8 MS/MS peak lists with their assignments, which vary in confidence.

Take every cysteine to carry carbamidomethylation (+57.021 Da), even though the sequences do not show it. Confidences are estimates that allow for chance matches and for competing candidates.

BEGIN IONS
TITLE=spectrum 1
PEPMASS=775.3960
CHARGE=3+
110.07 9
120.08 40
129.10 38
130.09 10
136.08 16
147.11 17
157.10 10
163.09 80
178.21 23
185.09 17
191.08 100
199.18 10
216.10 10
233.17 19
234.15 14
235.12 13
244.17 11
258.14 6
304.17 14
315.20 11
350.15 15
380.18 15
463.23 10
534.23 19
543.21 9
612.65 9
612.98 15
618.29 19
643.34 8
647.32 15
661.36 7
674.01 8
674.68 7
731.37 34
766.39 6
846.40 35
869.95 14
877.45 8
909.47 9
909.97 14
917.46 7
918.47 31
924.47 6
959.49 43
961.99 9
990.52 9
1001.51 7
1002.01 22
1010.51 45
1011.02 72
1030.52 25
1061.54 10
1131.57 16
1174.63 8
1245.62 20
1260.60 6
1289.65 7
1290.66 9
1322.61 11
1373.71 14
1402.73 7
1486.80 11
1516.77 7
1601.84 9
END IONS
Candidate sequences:
1. [+42.0106]-FLPSPHDIKNTALDLNNNEK at M+2 (firm)
Molecular formula: C102H160N28O34
Interpreted peaks:
mz,ion
1011.02,y18(2+)+i
1010.51,y18(2+)
959.49,y8
120.08,imm(F)
129.10,y1-H2O
846.40,y7
731.37,y6
918.47,y16(2+)
1030.52,y9
1002.01,y18-NH3(2+)
1245.62,y11
618.29,y5
534.23,internal PSPHD
185.09,internal PS
147.11,y1
1131.57,y10
350.15,internal PHD
647.32,internal PSPHDI
1373.71,y12
869.95,y15(2+)
909.97,y16-H2O(2+)+i
235.12,internal PH
1486.80,y13
463.23,internal PHDI
216.10,internal NT
157.10,internal PS-CO
130.09,y1-NH3
961.99,y17(2+)
110.07,imm(H)
909.47,y16-H2O(2+)
674.01,y18(3+)
1001.51,y18-H2O(2+)
258.14,y2-H2O

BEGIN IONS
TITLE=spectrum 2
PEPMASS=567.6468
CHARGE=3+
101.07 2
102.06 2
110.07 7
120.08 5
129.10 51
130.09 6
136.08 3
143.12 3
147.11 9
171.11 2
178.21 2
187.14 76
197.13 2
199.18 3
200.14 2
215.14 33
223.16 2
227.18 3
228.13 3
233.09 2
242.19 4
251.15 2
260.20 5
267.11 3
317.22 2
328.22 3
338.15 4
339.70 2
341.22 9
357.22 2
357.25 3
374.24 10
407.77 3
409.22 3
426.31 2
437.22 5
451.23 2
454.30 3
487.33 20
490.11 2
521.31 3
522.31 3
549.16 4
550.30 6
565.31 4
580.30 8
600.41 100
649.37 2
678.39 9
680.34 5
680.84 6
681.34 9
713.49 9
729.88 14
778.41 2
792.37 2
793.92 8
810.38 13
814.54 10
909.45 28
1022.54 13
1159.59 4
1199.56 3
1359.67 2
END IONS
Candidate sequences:
1. IKVAEHIVECFGGIK at M+1 (firm)
Molecular formula: C77H126N20O21S
Interpreted peaks:
mz,ion
129.10,y1-H2O
909.45,y8
729.88,y13(2+)
1022.54,y9
810.38,y7
374.24,y4
147.11,y1
681.34,y6
678.39,b6
793.92,y14(2+)
580.30,y10(2+)
110.07,imm(H)
130.09,y1-NH3
680.84,y12(2+)+i
437.22,internal VAEH
680.34,y12(2+)
260.20,y2
120.08,imm(F)
242.19,b2
338.15,internal AEH
1159.59,y10
228.13,internal GGI
522.31,y5+i
521.31,y5
317.22,y3
102.06,imm(E)
451.23,internal AEHI
792.37,y7-H2O
1359.67,y12
339.70,b6(2+)
357.22,y4-NH3

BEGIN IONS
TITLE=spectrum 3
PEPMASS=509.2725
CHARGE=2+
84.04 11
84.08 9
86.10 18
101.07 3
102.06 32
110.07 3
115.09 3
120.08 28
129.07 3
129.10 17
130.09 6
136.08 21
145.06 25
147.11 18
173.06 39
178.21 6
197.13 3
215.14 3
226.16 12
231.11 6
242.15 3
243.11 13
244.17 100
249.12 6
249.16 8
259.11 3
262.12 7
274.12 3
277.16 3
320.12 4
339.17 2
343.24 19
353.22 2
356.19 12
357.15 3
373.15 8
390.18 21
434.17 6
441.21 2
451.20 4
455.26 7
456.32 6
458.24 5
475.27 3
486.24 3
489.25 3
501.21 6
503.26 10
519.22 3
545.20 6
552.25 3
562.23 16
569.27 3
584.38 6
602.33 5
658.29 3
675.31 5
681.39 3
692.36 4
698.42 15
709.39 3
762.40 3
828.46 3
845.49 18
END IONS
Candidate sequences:
1. [+42.0106]-EFNQIVPK at M+1 (good)
Molecular formula: C47H73N11O14
Interpreted peaks:
mz,ion
244.17,y2
102.06,imm(E)
120.08,imm(F)
390.18,internal FNQ
343.24,y3
147.11,y1
86.10,imm(L/I)
845.49,y7
129.10,y1-H2O
698.42,y6
356.19,internal NQI
226.16,y2-H2O
84.04,imm(E-H2O)
503.26,internal FNQI
84.08,imm(K-NH3)
455.26,internal NQIV
130.09,y1-NH3
584.38,y5
456.32,y4
101.07,imm(Q)
681.39,y6-NH3
828.46,y7-NH3

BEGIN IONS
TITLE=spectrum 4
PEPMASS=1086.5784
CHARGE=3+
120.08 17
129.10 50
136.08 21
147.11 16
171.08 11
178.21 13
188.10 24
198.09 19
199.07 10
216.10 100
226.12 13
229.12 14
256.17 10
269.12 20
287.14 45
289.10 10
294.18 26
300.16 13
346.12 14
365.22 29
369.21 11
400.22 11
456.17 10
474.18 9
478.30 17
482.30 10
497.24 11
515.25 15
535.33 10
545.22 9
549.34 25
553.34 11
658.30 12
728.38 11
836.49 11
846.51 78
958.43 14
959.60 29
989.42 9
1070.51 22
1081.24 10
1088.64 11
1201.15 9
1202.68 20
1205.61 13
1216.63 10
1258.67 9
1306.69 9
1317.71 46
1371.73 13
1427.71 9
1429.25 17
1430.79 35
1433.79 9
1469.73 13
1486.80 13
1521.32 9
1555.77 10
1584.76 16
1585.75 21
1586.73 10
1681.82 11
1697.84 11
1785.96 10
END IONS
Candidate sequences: unidentified

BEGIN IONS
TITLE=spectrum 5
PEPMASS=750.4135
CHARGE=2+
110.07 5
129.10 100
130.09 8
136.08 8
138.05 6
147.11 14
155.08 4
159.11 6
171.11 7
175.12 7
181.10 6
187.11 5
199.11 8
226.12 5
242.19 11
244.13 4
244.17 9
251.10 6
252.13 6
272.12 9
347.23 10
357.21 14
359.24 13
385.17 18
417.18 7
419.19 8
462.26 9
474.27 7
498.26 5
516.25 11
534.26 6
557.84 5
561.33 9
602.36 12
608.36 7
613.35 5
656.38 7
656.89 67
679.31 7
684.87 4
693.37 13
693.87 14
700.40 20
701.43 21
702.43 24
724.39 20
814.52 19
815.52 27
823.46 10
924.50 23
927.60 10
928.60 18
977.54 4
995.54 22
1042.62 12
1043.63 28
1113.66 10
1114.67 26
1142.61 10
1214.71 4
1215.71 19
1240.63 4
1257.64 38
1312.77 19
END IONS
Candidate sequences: unassigned

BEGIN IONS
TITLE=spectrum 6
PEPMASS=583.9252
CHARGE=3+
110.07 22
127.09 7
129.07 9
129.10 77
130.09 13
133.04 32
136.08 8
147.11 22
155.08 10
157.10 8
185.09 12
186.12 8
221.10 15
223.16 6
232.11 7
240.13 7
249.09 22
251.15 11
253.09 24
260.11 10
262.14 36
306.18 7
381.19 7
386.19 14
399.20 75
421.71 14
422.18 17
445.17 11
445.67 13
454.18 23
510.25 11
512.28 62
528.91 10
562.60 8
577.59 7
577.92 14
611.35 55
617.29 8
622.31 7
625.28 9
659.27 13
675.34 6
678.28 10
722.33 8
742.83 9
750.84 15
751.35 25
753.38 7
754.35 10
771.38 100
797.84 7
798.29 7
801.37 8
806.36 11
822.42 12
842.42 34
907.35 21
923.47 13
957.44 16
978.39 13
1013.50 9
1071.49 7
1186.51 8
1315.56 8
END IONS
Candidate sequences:
1. M[+15.9949]TGKEDNDACVLHDK at M+1 (firm)
Molecular formula: C69H113N21O28S2
Interpreted peaks:
mz,ion
771.38,y6
129.10,y1-H2O
399.20,y3
512.28,y4
611.35,y5
262.14,y2
842.42,y7
133.04,imm(C(cam))
751.35,y13(2+)+i
253.09,internal HD
454.18,b8(2+)
110.07,imm(H)
249.09,b2
147.11,y1
907.35,b8
957.44,y8
750.84,y13(2+)
221.10,a2
386.19,y6(2+)
421.71,y7(2+)
577.92,prec-H2O(3+)+i
978.39,b9
445.67,b8-H2O(2+)+i
130.09,y1-NH3
185.09,b2-CH4SO
251.15,internal LH
510.25,internal CVLH
445.17,b8-H2O(2+)
260.11,internal CV
754.35,y6-NH3
678.28,b6
801.37,y14(2+)
186.12,internal GK
1186.51,y10
1315.56,y11
722.33,y12(2+)
577.59,prec-H2O(3+)
1071.49,y9
753.38,y6-H2O
306.18,y5(2+)
232.11,internal CV-CO
381.19,y3-H2O
223.16,internal LH-CO

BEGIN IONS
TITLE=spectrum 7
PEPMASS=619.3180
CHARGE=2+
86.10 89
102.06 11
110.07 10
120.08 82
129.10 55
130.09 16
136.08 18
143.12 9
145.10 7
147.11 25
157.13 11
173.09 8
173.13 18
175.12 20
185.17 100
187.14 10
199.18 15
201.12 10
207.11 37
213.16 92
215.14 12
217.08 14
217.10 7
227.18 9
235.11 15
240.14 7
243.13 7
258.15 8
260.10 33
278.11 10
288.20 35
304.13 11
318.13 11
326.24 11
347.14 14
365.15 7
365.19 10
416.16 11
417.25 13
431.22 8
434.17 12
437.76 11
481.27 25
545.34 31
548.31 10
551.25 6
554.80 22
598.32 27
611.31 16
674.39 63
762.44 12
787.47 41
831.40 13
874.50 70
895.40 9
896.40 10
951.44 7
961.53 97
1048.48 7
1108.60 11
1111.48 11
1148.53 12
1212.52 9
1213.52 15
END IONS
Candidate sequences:
1. [+42.0106]-SFSSIEKEIR (good)
Molecular formula: C54H88N14O19
Interpreted peaks:
mz,ion
961.53,y8
86.10,imm(L/I)
120.08,imm(F)
874.50,y7
674.39,y5
787.47,y6
207.11,internal FS-CO
288.20,y2
545.34,y4
481.27,y8(2+)
554.80,y9(2+)
175.12,y1
173.13,internal SI-CO
235.11,internal FS
417.25,y3
215.14,internal IE-CO
1108.60,y9
437.76,y7(2+)
102.06,a1
201.12,internal SI
258.15,internal EK
240.14,internal EK-H2O
243.13,internal IE
217.10,internal FS-H2O

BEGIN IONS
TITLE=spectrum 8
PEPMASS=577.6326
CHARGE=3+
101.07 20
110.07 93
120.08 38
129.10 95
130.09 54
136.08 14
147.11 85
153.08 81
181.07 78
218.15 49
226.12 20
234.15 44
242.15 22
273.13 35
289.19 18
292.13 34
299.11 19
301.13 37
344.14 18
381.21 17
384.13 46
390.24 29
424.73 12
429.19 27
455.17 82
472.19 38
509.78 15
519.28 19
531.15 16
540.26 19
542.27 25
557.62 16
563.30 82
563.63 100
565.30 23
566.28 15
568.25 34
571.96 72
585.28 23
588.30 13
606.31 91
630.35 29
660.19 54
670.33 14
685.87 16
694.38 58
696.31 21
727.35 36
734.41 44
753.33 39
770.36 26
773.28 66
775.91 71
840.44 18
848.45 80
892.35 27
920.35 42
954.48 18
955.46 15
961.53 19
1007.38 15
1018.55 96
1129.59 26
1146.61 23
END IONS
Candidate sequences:
1. [+42.0106]-HYGALQGLNKSETAAK at M+1 (firm)
Molecular formula: C75H120N22O25
Interpreted peaks:
mz,ion
1018.55,y10
129.10,y1-H2O
110.07,imm(H)
606.31,y6
147.11,y1
848.45,y8
775.91,y15(2+)
694.38,y14(2+)
130.09,y1-NH3
218.15,y2
734.41,y7
292.13,internal YGA
390.24,y4
630.35,y12(2+)
1129.59,y11-NH3
565.30,y11-NH3(2+)
1146.61,y11
242.15,internal GAL
101.07,imm(Q)
519.28,y5
961.53,y9
289.19,y3
685.87,y14-NH3(2+)
509.78,y10(2+)
136.08,imm(Y)
588.30,y6-H2O
424.73,y8(2+)

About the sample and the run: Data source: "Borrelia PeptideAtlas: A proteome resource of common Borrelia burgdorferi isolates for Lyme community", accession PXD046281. The sample is from Borreliella burgdorferi. Cultured spirochetes; membrane proteins enriched by surface biotinylation, total proteome fractionated by high pH reversed-phase chromatography; tryptic digests analysed by LC-MS/MS (Q Exactive and other instruments).